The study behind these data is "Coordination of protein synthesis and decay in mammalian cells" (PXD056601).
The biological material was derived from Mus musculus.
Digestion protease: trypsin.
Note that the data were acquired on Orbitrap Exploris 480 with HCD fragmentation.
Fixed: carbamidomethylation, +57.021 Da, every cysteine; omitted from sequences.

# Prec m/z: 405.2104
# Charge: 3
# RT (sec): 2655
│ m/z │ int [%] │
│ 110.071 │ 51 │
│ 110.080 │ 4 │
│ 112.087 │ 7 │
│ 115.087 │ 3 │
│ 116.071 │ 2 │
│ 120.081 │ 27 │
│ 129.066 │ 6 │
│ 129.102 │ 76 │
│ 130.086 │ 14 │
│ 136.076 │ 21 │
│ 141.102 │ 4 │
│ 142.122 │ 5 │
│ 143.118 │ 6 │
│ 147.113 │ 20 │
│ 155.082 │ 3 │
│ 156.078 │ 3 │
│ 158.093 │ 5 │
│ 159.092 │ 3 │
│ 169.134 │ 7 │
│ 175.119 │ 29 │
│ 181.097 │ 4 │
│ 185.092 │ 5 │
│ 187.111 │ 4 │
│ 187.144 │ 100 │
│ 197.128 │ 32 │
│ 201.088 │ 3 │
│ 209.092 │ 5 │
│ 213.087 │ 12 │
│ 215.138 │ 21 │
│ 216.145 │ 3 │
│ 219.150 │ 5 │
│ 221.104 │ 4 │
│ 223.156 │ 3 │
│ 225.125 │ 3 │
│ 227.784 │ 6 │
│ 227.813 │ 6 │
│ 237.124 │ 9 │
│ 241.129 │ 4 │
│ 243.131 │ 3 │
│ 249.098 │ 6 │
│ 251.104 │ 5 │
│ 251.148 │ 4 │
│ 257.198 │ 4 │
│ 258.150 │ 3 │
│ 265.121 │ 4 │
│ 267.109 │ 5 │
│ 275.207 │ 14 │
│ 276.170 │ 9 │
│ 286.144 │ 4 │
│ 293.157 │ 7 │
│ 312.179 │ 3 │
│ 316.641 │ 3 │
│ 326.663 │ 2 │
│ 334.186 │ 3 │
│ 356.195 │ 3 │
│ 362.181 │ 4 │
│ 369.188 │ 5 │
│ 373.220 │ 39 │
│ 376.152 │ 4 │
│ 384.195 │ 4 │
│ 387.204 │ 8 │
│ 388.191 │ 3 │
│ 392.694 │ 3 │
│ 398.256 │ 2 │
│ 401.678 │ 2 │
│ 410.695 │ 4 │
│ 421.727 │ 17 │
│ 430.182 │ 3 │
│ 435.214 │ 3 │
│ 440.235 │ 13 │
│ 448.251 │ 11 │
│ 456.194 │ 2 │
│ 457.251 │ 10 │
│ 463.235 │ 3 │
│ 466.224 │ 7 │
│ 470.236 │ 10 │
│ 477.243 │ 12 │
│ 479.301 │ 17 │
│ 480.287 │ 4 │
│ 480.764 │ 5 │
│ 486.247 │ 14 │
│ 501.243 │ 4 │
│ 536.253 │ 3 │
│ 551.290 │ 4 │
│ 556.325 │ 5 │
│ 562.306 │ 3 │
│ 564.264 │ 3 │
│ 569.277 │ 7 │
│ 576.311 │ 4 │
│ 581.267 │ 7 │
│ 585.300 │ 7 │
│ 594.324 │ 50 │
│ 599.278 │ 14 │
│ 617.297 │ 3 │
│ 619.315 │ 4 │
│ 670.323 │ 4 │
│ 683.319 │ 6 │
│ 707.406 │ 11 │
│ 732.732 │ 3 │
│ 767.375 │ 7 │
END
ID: ELETRPDPTR
Match probability: 0.99
Modified residues: none
Elemental formula: C50H84N16O19
Calculated mass: 1212.6099 Da
Bonds covered: 6 of 9
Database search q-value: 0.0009
Protein: Myeloid differentiation primary response protein MyD88 (Myd88, P22366)
Annotated peaks: 112.087 imm(R-NH3), 158.093 y1-NH3+, 175.119 y1+, 187.111 y3++, 215.138 a2+, 225.125 b2-H2O+, 243.131 b2+, 276.170 y2+, 293.157 y5++, 356.195 y3-NH3+, 373.220 y3+, 421.727 y7++, 470.236 y4-H2O+, 477.243 y8-H2O++, 486.247 y8++, 585.300 y5+
Looks chimeric with: APDYPTEGAHR (3+), giving 312.179 y2+, 440.235 y4+, 569.277 y5+, 670.323 y6+, 767.375 y7+